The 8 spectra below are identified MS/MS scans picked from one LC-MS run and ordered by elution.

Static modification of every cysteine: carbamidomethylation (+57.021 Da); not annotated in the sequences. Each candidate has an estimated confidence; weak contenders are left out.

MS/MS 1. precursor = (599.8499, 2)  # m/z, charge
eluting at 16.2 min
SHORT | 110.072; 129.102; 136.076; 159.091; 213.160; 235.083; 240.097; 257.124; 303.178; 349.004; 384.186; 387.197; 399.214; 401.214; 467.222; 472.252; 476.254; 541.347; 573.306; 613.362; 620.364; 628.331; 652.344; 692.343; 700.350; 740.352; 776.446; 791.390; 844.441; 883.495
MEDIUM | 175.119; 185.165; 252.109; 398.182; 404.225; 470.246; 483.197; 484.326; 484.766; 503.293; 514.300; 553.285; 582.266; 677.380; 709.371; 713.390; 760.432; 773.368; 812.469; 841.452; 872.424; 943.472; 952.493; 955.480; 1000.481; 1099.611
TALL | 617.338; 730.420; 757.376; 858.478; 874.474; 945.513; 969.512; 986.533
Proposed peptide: VLQQLNVTQR (0.99)
Mods: none
Formula: C51H91N17O16
Monoisotopic mass: 1197.6830 Da
Stretches of unproven order: V1-L2
Assigned peaks:
858.478: y7
986.533: y8
730.420: y6
617.338: y5
969.512: y8-NH3
484.766: y8-H2O++
841.452: y7-NH3
404.225: y3
175.119: y1
713.390: y6-NH3
503.293: y4
185.165: a2
387.197: y3-NH3
257.124: internal QQ
213.160: b2
303.178: y2

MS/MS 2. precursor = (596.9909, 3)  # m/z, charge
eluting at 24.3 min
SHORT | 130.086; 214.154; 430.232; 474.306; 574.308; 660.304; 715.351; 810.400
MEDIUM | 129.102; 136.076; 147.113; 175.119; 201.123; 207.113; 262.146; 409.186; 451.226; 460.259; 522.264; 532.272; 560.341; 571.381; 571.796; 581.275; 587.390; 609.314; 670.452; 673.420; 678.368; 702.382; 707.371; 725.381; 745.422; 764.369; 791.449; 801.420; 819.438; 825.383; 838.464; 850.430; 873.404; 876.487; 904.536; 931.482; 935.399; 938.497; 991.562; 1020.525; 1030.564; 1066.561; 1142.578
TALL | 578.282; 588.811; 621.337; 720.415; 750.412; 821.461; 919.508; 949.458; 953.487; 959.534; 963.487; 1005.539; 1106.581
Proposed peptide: AAQDIALDSLAPTHPIR (0.90)
Mods: none
Formula: C78H129N23O25
Monoisotopic mass: 1787.9530 Da
Stretches of unproven order: A1-L7, P12-I16
Assigned peaks:
720.415: y6
1106.581: y10
791.449: y7
904.536: y8
175.119: y1
991.562: y9
Apparently also in the isolation window: AAEHLVPTLLK (2+), giving y1 147.113, b5 522.264, y5 571.381, b6 621.337, y6 670.452, b8 819.438

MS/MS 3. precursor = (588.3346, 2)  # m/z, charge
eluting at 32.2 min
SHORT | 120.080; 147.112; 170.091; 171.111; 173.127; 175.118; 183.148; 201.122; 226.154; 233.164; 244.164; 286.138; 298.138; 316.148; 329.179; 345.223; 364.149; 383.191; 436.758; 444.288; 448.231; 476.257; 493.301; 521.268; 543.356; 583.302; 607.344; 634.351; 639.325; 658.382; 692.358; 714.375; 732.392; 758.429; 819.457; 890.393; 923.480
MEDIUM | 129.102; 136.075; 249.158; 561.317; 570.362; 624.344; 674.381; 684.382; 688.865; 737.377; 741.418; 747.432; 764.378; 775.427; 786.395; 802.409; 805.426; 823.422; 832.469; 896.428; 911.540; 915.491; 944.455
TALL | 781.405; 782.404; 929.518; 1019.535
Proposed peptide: VTDLILNM(+15.99)IK (0.90)
Mods: oxidation on M8
Formula: C52H94N12O16S
Monoisotopic mass: 1174.6631 Da
Stretches of unproven order: V1-T2, N7-I9
Assigned peaks:
129.102: y1-H2O
747.432: y6
634.351: y5
201.122: b2
521.268: y4
147.112: y1
173.127: a2
316.148: b3
298.138: b3-H2O

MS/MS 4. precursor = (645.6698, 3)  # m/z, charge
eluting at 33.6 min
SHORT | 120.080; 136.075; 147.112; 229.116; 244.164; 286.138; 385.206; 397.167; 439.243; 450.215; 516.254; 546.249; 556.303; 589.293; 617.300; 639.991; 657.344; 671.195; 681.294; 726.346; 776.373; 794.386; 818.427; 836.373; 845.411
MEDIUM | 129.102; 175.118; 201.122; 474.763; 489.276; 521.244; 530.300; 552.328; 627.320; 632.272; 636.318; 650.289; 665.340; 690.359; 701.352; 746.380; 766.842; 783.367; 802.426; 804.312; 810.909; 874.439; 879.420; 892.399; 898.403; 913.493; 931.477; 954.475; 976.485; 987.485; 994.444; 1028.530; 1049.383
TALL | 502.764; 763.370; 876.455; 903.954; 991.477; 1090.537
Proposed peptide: KGEQLFLDFRPDSNLR (0.90)
Mods: none
Formula: C86H135N25O26
Monoisotopic mass: 1934.0010 Da
Stretches of unproven order: G2-L5, F6-D8, F9-R10, P11-D12, S13-L15
Assigned peaks:
502.764: y8++
903.954: y15++
931.477: b8
701.352: y6
987.485: y8-NH3
690.359: y11++
489.276: y4
175.118: y1
120.080: immonium F
639.991: p-NH3+++
657.344: b11-H2O++
516.254: internal DFRP
556.303: b5

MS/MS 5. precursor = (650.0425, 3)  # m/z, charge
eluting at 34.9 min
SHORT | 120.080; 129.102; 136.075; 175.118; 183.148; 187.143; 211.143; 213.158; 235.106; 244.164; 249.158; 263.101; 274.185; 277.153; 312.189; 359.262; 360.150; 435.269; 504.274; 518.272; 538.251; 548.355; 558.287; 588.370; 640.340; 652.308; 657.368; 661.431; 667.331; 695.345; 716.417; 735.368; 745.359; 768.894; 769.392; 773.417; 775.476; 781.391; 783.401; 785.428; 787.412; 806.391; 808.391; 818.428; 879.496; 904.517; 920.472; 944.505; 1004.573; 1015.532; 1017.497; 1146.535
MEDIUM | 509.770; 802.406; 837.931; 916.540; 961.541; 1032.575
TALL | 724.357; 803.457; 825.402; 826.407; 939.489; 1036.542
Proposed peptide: LLAHLLNEGAISQTQLVK (0.99)
Mods: none
Formula: C87H150N24O26
Monoisotopic mass: 1947.1153 Da
Stretches of unproven order: L1-H4, S12-Q13, L16-K18
Assigned peaks:
803.457: y7
1032.575: b10
961.541: b9
916.540: y8
548.355: b5
588.370: y5
661.431: b6
244.164: y4++
944.505: b9-NH3
775.476: b7
904.517: b8
435.269: b4
129.102: y1-H2O
359.262: y3
Apparently also in the isolation window: DFPLTGYTEVR (2+), giving y1 175.118, b2 263.101, y2 274.185, b3 360.150, y4 504.274, y5 667.331, y6 724.357, y7 825.402

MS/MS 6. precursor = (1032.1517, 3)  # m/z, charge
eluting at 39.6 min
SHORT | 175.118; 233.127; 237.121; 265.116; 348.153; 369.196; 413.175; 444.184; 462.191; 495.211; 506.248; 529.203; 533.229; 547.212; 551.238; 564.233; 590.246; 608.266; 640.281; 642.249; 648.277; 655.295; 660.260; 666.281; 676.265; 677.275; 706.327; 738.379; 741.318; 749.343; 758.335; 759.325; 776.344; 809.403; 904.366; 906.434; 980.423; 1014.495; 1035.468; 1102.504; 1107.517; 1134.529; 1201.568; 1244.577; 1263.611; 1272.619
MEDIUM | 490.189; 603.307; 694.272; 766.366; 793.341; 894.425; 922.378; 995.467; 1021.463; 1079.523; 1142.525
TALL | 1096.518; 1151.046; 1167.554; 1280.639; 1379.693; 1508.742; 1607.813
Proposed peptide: TYTNAGSVPYGGDGFVEVLATTQYPHGHR (0.99)
Mods: none
Formula: C138H200N38O44
Monoisotopic mass: 3093.4581 Da
Stretches of unproven order: T1-Y2, T3-A5, S7-V8, P9-F15, G27-H28
Assigned peaks:
1151.046: y21++
1280.639: y11
1167.554: y10
1508.742: y13
1096.518: y9
1379.693: y12
1607.813: y14
603.307: y5
995.467: y8
766.366: y6
894.425: y7
1142.525: y21-NH3++
490.189: internal PYGGD
776.344: b8-H2O
1263.611: y11-NH3
1272.619: y24++
551.238: b5
677.275: b7-H2O
533.229: b5-H2O
237.121: a2
369.196: y3
506.248: y4
749.343: y6-NH3
590.246: b6-H2O
462.191: b4-H2O
265.116: b2
608.266: b6
348.153: b3-H2O
547.212: internal PYGGDG
175.118: y1

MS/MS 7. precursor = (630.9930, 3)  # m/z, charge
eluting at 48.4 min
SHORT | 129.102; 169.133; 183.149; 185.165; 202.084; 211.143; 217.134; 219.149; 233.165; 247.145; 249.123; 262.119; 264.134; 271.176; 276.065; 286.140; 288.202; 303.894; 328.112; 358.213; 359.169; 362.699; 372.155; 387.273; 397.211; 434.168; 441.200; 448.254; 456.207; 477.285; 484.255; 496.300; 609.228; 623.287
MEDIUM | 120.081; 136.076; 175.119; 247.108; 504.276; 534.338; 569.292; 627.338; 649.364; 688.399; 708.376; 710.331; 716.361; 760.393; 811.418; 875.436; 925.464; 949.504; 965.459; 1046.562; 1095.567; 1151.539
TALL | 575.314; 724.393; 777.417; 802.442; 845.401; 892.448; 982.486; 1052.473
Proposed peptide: QYPIFFIGNSPMAHLR (0.99)
Mods: none
Formula: C89H131N23O21S
Monoisotopic mass: 1889.9611 Da
Stretches of unproven order: Q1-F6, A13-H14
Assigned peaks:
982.486: y9
724.393: y6
1095.567: y10
965.459: y9-NH3
925.464: y8
120.081: immonium F
811.418: y7
175.119: y1
136.076: immonium Y
627.338: y5
496.300: y4
264.134: a2
358.213: internal PIF
288.202: y2
362.699: y6++
484.255: b4-H2O
397.211: y7-H2O++
372.155: b3-NH3
271.176: y2-NH3
Apparently also in the isolation window: GGYSNFLVCDQDFVLR (3+), giving y3 387.273, y4 534.338, y5 649.364, y7 892.448

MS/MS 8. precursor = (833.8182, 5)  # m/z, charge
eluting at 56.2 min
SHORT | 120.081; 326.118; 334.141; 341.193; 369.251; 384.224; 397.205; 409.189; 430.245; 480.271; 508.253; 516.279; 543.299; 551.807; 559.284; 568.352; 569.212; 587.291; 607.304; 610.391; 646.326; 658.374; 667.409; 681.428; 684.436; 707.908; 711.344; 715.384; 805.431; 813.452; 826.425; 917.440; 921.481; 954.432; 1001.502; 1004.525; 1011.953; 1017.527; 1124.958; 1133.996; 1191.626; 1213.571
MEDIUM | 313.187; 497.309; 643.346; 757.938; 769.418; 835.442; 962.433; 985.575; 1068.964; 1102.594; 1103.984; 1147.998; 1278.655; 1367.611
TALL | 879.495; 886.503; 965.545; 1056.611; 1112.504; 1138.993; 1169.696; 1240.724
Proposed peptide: ADFAQLVM(+15.99)DYNRHESEVDSALSGVTVVLHPVPLESAPR (0.90)
Mods: oxidation on M8
Formula: C182H286N50O60S
Monoisotopic mass: 4164.0586 Da
Stretches of unproven order: A1-F3, A4-L6, V7-V17, S22-V24, T25-L28, P30-V31, P32-L33, S35-R38
Assigned peaks:
965.545: y9
1138.993: b20-H2O++
1112.504: b19++
879.495: y17++
1102.594: y10
1147.998: b20++
1068.964: b18++
769.418: y7
757.938: y14++
1367.611: b25-H2O++
1103.984: b19-NH3++
543.299: y10-NH3++
715.384: y21+++
551.807: y10++
559.284: y5
646.326: b6
334.141: b3
120.081: immonium F
430.245: y4
Apparently also in the isolation window: IAQLALAVPVAEFVPK (2+), giving b3 313.187, b5 497.309, b6 610.391, b7 681.428, y8 886.503, y9 985.575, y10 1056.611, y11 1169.696, y12 1240.724

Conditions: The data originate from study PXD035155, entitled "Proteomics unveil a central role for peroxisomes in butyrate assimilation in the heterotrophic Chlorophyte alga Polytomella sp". Organism of origin: Polytomella sp. SAG 198.80. The sample: strain: SAG 198.80; material: cells; medium: HAP medium with acetate (1 gC/L); time: exponential growth phase. For digestion, trypsin was used. Recorded on Q Exactive HF.